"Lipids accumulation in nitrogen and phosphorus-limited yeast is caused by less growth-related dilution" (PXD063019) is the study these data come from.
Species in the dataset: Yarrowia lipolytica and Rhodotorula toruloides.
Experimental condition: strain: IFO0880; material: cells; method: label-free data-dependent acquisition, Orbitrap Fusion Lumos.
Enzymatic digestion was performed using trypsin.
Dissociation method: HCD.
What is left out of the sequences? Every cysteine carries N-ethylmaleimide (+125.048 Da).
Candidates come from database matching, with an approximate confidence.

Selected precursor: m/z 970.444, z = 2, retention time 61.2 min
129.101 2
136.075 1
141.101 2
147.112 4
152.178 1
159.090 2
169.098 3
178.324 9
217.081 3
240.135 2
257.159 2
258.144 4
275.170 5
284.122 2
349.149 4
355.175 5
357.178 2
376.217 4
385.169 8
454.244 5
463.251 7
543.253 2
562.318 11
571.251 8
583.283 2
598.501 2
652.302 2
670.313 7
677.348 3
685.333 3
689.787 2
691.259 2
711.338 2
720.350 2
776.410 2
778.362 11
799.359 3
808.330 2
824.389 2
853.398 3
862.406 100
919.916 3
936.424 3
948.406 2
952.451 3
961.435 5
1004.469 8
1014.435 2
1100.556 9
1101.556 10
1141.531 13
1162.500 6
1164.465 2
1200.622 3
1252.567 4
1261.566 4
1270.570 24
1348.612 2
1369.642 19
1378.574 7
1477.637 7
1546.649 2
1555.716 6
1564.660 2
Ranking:
1. TDPAWVEHCVDVSTQK | 0.99
Modified residues: only the fixed ones
Calculated monoisotopic mass: 1938.8782 Da
Share of listed intensity explained: 82%
Cleavages seen: 14 of 15
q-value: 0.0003
Order not shown by the fragments: P3-A4
Ion assignments: y1-H2O (129.101), int(PA-CO) (141.101), y1 (147.112), immonium W (159.090), int(PA) (169.098), b2 (217.081), y2-H2O (257.159), y2-NH3 (258.144), y2 (275.170), int(DPA) (284.122), int(PAW) (355.175), a4 (357.178), y3 (376.217), b4 (385.169), int(PAWV) (454.244), y4 (463.251), a5 (543.253), y5 (562.318), b5 (571.251), int(PAWVE) (583.283), b6-H2O (652.302), b6 (670.313), y6 (677.348), y11²⁺ (685.333), b11²⁺ (689.787), y7 (776.410), y12²⁺ (778.362), b7 (799.359), y14-H2O²⁺ (853.398), y14²⁺ (862.406), y15²⁺ (919.916), b8 (936.424), p-H2O²⁺ (961.435), y8 (1004.469), y9 (1141.531), b9 (1164.465), y10-H2O (1252.567), y10 (1270.570), y11 (1369.642), b11 (1378.574), b12 (1477.637), b13-H2O (1546.649), y12 (1555.716), b13 (1564.660)